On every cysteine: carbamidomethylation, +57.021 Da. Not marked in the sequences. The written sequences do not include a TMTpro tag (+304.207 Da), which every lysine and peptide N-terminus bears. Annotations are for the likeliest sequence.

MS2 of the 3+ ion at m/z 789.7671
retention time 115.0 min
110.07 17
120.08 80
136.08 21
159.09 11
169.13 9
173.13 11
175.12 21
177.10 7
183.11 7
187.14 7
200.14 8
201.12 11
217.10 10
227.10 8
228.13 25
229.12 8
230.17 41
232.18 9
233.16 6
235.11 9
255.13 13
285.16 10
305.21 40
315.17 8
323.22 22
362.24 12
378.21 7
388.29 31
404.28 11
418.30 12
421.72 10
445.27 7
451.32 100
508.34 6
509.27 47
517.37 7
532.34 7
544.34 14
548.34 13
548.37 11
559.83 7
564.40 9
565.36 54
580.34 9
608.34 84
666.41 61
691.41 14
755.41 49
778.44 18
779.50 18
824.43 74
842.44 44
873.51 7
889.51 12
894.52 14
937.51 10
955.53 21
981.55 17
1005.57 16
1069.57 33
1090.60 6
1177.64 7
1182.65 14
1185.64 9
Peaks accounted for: 451.32: y1 +K, 565.36: y2 +N, 666.41: y3 +T, 779.50: y4 +L, 894.52: y5 +D, 981.55: y6 +S, 1185.64: y8 +GF, 362.24: b1 +G, 509.27: b2 +M[Oxidation], 608.34: b3 +V, 755.41: b4 +F, 842.44: b5 +S, 955.53: b6 +I, 1069.57: b7 +N, 1182.65: b8 +L, 548.34: y2-NH3, 445.27: b2-CH4SO, 544.34: b3-CH4SO, 691.41: b4-CH4SO, 778.44: b5-CH4SO, 824.43: b5-H2O, 937.51: b6-H2O, 1005.57: b7-CH4SO, 580.34: a3, 173.13: SI-CO internal, 183.11: SI-H2O internal, 200.14: IN-CO internal, 201.12: SI internal, 217.10: FS-H2O internal, 228.13: IN internal, 229.12: DL internal, 235.11: FS internal, 285.16: NLG internal, 315.17: SIN internal, 120.08: immonium F, 305.21: tag ion
Proposed peptide: GM[Oxidation]VFSINLGFSDLTNK
P(correct): 0.99
Bonds covered: 14 of 15
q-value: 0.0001
Precursor neutral mass: 2366.279 Da
Order not shown by the fragments: G9-F10

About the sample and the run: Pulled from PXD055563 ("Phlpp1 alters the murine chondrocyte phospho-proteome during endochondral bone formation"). The sample under study is from Mus musculus. The protease used was trypsin. These spectra were measured on Orbitrap Fusion Lumos.